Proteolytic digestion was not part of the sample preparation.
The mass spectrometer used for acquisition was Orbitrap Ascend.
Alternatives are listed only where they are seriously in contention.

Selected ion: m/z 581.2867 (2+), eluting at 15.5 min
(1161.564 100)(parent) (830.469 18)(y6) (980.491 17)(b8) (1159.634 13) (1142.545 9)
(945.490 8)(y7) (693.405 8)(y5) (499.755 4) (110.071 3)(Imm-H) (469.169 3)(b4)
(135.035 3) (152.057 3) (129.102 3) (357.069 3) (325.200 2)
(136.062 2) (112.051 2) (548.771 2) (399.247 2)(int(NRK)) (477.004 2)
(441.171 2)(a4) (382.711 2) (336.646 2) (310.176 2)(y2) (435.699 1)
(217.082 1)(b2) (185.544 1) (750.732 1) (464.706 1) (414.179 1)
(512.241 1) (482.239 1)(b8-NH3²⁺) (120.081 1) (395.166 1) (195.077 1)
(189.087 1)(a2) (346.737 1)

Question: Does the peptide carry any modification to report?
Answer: None.

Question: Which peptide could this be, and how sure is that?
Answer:
1. SEDHINRKY	0.99

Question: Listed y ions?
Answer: y2, y5, y6 and y7.

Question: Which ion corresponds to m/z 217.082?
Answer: At m/z 217.082: b2, corresponding to the first 2 residues (SE), charge 1+.

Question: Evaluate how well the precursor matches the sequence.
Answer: Calculation gives m/z 581.2860, hence an error of +1.2 ppm.